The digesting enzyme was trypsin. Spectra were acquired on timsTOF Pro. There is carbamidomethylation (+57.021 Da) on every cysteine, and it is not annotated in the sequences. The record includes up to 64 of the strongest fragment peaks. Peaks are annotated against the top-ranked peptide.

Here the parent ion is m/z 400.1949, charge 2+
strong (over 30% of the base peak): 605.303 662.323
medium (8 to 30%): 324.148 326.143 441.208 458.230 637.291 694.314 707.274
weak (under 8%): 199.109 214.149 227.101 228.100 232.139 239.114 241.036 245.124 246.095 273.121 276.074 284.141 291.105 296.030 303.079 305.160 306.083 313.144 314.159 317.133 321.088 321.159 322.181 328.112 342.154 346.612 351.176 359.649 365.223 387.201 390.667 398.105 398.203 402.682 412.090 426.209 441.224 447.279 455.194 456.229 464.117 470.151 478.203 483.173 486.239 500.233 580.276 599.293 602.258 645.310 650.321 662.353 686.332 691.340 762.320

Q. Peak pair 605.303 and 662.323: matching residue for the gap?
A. With a residue mass of 57.021, glycine (G) matches the gap of 57.020.

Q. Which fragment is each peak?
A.
232.139,y2 +GR
458.230,y4 +PE
605.303,y5 +F
662.323,y6 +G
342.154,b3 +HGF
441.208,y4-NH3
324.148,b3-H2O
314.159,a3
227.101,int(PE)

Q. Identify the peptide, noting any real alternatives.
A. HGFPEGR (99%)

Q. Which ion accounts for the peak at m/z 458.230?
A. What appears at m/z 458.230 is y4, namely the last 4 residues (PEGR), charge 1+.

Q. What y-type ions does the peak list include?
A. y2, y4, y5 and y6.